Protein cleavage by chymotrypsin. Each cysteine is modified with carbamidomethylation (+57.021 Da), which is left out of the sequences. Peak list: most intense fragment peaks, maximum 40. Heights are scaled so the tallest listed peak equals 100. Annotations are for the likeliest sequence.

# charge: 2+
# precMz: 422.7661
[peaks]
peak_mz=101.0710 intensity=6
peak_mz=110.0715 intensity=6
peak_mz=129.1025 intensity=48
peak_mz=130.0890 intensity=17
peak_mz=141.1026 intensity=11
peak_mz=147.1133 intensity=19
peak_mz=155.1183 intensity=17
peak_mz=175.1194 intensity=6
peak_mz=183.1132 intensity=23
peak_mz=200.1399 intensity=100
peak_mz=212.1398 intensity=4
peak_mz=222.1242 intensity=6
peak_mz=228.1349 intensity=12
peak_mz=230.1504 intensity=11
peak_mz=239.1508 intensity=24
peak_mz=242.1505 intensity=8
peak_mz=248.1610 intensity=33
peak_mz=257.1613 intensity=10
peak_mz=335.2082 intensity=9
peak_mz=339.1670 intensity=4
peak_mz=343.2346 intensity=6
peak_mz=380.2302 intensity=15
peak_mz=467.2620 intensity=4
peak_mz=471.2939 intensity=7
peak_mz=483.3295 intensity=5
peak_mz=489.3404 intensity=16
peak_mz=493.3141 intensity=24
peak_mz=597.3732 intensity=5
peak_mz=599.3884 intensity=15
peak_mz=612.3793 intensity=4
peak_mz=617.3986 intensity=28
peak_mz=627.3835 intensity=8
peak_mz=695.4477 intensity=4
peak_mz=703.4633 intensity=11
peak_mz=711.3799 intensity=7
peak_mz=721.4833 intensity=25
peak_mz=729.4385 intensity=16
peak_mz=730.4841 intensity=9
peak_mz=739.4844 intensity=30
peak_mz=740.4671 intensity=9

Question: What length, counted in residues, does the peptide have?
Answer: Residue count: 7.

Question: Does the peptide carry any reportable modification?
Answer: Nope.

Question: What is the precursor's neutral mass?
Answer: 843.518 Da, where the mass equals 2 times (m/z − 1.00728).

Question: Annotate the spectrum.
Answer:
101.0710: immonium Q
129.1025: y1-H2O
147.1133: y1
200.1399: a2
228.1349: b2
230.1504: y2-H2O
242.1505: IQ internal
248.1610: y2
257.1613: QK internal
339.1670: b3-NH3
343.2346: y3-H2O
467.2620: b4-NH3
471.2939: QKIT internal
483.3295: IQKI internal
489.3404: y4
597.3732: b5
599.3884: y5-H2O
617.3986: y5
730.4841: y6

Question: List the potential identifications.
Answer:
- NIQKITK | highly likely

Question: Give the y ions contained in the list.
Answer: y1, y2, y4, y5 and y6.